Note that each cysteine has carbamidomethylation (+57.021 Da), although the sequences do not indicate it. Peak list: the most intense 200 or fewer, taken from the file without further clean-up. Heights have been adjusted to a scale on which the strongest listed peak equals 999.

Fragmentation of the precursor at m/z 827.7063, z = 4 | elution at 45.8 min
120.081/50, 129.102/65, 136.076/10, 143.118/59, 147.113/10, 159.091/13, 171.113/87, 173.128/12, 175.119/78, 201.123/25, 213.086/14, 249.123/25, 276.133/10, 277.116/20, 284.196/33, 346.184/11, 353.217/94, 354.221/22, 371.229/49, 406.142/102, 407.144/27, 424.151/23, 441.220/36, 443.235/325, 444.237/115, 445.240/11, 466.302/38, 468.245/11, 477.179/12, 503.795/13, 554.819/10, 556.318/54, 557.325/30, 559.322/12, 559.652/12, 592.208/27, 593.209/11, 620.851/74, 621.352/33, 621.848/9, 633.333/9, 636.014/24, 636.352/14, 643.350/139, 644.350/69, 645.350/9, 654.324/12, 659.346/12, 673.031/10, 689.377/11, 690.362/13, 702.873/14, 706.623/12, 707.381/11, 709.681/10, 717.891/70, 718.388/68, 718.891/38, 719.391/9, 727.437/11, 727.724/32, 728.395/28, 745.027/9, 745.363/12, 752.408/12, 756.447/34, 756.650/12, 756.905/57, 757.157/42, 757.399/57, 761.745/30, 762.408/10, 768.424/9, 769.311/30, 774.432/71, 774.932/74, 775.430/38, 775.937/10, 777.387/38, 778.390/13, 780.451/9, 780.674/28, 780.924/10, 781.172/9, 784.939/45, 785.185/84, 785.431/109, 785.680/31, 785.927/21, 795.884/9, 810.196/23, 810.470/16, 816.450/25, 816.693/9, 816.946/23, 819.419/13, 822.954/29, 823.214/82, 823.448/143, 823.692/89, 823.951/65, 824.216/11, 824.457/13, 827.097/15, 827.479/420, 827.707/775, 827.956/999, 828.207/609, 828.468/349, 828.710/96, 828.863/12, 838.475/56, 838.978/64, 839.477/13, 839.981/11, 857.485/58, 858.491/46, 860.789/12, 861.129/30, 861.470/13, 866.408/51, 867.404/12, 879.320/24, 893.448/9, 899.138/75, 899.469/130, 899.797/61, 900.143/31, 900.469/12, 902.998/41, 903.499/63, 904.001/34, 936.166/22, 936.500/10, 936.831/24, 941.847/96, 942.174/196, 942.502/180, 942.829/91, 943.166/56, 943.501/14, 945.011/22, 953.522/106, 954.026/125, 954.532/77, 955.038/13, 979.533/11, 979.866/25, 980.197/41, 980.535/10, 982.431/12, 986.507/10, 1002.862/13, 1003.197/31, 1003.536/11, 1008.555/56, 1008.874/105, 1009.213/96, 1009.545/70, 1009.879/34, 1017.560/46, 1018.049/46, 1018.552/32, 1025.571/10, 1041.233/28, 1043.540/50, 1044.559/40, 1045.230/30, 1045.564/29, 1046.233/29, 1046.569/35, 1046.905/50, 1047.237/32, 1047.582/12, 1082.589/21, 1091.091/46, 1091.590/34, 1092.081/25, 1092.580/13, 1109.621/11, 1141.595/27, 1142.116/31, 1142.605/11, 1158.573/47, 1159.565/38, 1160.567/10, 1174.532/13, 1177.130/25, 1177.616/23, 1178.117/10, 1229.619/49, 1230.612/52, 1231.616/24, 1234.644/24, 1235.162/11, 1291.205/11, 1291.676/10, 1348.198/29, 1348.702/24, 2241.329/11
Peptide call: AVISIKDLNATFQTEKIGHPHGLQITYRR isolated at M+1 (0.70) or AVISIKDLN(deam)ATFQTEKIGHPHGLQITYRR (0.20) or none of these (0.10)
The extra dalton could be deamidation or an isotope peak.
Fragment assignments (first sequence): [(120.081, "immonium F"), (136.076, "immonium Y"), (143.118, "a2"), (171.113, "b2"), (175.119, "y1"), (284.196, "b3"), (353.217, "b4-H2O"), (354.221, "b4-H2O 13C"), (371.229, "b4"), (466.302, "b5-H2O"), (503.795, "y8^2"), (554.819, "b11-H2O^2"), (559.322, "y14^3"), (559.652, "y14^3 13C"), (620.851, "y10^2"), (621.352, "y10^2 13C"), (621.848, "y10^2 13C2"), (636.014, "y16^3"), (636.352, "y16^3 13C"), (689.377, "y11^2"), (717.891, "y12^2"), (718.388, "y12^2 13C"), (718.891, "y12^2 13C2"), (719.391, "y12^2 13C3"), (727.437, "b7"), (727.724, "y18^3"), (774.432, "y13^2"), (774.932, "y13^2 13C"), (775.430, "y13^2 13C2"), (775.937, "y13^2 13C3"), (816.450, "b15^2"), (816.946, "b15^2 13C"), (822.954, "precursor-H2O^4"), (823.214, "precursor-NH3^4"), (838.475, "y14^2"), (838.978, "y14^2 13C"), (839.477, "y14^2 13C2"), (839.981, "y14^2 13C3"), (860.789, "y22^3"), (861.129, "y22^3 13C"), (861.470, "y22^3 13C2"), (899.138, "y23^3"), (899.469, "y23^3 13C"), (899.797, "y23^3 13C2"), (902.998, "y15^2"), (903.499, "y15^2 13C"), (904.001, "y15^2 13C2"), (941.847, "y24^3"), (942.174, "y24^3 13C"), (942.502, "y24^3 13C2"), (942.829, "y24^3 13C3"), (945.011, "y16-NH3^2"), (953.522, "y16^2"), (954.026, "y16^2 13C"), (954.532, "y16^2 13C2"), (955.038, "y16^2 13C3"), (979.533, "y25^3"), (979.866, "y25^3 13C"), (980.197, "y25^3 13C2"), (980.535, "y25^3 13C3"), (1008.555, "y26^3"), (1017.560, "y17^2"), (1025.571, "b19-NH3^2"), (1082.589, "b20^2"), (1091.091, "y18^2"), (1091.590, "y18^2 13C"), (1109.621, "b11-NH3"), (1141.595, "y19^2"), (1142.116, "b21-H2O^2"), (1177.130, "y20^2"), (1291.205, "b24-H2O^2"), (1291.676, "b24-NH3^2"), (1348.198, "y23^2"), (1348.702, "y23^2 13C")]

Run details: The sample was obtained from Homo sapiens. Enzyme used for proteolysis: trypsin. Fragmentation was carried out by HCD.